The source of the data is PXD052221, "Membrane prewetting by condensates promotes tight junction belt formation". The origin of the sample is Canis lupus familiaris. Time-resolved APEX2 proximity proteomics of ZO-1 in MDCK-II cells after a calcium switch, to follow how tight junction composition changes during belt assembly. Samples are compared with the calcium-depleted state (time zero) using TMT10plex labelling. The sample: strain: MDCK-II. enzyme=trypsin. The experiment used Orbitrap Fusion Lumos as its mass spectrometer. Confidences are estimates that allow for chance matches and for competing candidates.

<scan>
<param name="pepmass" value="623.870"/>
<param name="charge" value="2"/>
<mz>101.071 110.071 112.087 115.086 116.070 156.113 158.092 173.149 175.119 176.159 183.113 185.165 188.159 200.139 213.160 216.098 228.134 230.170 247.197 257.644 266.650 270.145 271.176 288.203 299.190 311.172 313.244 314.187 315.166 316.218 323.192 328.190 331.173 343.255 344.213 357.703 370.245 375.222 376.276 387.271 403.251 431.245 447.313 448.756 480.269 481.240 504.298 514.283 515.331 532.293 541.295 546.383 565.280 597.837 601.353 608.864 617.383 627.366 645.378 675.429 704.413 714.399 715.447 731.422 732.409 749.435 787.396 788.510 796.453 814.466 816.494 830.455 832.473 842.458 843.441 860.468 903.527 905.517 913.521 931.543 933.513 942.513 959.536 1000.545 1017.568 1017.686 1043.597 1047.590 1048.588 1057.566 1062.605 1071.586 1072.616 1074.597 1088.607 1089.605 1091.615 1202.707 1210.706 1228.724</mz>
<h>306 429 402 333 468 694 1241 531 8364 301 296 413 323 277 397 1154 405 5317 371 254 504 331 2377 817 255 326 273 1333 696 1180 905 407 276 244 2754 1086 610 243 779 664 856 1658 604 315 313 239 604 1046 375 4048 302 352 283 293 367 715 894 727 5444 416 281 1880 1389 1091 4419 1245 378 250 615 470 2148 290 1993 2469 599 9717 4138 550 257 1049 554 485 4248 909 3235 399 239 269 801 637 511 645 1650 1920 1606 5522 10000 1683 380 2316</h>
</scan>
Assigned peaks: 175.12 y1; 288.20 y2; 387.27 y3; 515.33 y4; 715.45 y6; 816.49 y7; 903.53 y8; 344.21 b1; 431.25 b2; 532.29 b3; 645.38 b4; 732.41 b5; 860.47 b6; 959.54 b7; 1072.62 b8; 158.09 y1-NH3; 271.18 y2-NH3; 370.25 y3-NH3; 514.28 b3-H2O; 627.37 b4-H2O; 714.40 b5-H2O; 842.46 b6-H2O; 843.44 b6-NH3; 942.51 b7-NH3; 316.22 a1; 403.25 a2; 504.30 a3; 617.38 a4; 704.41 a5; 832.47 a6; 931.54 a7; 185.17 int. VL-CO; 200.14 int. QV-CO; 213.16 int. VL; 216.10 int. SQ; 228.13 int. QV; 315.17 int. SQV; 101.07 Q immonium; 112.09 R-NH3 immonium; 230.17 tag ion
Assignment: [TMT6plex]-NSTLSQVLR (firm, 99%)
Chemical formula: C50[13C]4H96N15[15N]O17